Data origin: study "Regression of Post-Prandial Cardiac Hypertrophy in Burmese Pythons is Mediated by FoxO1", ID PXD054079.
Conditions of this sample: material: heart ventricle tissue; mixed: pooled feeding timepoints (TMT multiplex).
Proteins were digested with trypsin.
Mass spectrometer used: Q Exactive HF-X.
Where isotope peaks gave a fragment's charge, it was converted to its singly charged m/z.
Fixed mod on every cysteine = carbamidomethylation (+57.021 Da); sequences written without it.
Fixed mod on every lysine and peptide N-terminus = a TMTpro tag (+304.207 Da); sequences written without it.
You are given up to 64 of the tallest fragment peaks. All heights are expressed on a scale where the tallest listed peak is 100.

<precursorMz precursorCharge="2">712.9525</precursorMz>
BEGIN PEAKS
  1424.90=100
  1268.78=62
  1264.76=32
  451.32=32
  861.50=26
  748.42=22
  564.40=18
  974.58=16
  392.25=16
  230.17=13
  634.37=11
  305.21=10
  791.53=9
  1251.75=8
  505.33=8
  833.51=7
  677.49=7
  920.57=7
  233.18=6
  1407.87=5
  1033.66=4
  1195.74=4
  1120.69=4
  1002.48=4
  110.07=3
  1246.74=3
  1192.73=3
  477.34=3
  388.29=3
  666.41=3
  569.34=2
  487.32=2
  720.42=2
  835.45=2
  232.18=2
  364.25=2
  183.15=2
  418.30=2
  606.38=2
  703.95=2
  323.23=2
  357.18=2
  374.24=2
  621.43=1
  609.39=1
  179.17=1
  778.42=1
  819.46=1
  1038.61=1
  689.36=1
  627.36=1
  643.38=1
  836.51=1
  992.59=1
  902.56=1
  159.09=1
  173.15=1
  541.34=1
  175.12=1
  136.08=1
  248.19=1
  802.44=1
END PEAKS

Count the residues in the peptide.
Peptide length = 7 residues.

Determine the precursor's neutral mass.
Multiplying (m/z − 1.00728) by 2 gives a neutral mass of 1423.890 Da.

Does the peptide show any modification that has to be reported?
No reportable modification.

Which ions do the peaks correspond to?
451.32 → y1
564.40 → y2
677.49 → y3
791.53 → y4
920.57 → y5
1033.66 → y6
392.25 → b1
505.33 → b2
634.37 → b3
748.42 → b4
861.50 → b5
974.58 → b6
902.56 → y5-H2O
487.32 → b2-H2O
364.25 → a1
477.34 → a2
606.38 → a3
720.42 → a4
833.51 → a5
703.95 → precursor-H2O(2+)
1424.90 → precursor
357.18 → int IEN
305.21 → tag ion

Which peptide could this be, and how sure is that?
* SIENIIK - 90%
* SLENLLK - 10%

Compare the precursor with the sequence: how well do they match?
Compared with the calculated m/z (712.9521), the error amounts to +0.6 ppm.

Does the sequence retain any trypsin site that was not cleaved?
The peptide contains none.

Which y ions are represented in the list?
y1, y2, y3, y4, y5 and y6.

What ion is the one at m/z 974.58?
You are looking at b6 at m/z 974.58, which corresponds to the first 6 residues (SIENII), charge 1+.